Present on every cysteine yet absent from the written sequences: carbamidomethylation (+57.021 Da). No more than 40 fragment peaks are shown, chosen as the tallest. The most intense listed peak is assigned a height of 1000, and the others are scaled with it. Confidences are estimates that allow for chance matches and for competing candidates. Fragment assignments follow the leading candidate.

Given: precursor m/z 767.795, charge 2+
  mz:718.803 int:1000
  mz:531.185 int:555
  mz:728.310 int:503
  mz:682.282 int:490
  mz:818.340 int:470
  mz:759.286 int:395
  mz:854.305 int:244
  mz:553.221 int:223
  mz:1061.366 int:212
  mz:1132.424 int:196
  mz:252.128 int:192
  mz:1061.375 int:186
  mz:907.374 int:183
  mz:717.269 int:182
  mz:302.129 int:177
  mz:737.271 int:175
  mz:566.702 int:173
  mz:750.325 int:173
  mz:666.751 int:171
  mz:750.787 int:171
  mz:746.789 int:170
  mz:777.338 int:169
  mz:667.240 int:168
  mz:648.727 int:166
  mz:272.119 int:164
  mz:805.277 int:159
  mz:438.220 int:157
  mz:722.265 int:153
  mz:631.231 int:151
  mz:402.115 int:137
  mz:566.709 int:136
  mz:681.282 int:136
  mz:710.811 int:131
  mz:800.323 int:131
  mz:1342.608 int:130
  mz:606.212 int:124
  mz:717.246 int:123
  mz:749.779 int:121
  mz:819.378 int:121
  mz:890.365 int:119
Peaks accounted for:
553.221 → y4
681.282 → y6
818.340 → y7
1061.366 → y8
531.185 → y8²⁺
1132.424 → y9
566.709 → y9²⁺
631.231 → y10²⁺
666.751 → y11²⁺
717.269 → y12²⁺
717.246 → b6
854.305 → b7
800.323 → y7-H2O
718.803 → parent-H3PO4²⁺
759.286 → parent-NH3²⁺
Sequence: TTAEAY[Phospho]HAGMCSR
Certainty: very strong
Competing matches: none
Mods: phosphorylation on Y6; Matched intensity: 48%; Bonds covered: 8 of 12; Neutral mass: 1533.575 Da; Order taken from the database: A8-G9, M10-R13

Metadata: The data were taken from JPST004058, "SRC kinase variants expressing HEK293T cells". Species of origin: Homo sapiens. Digested with trypsin.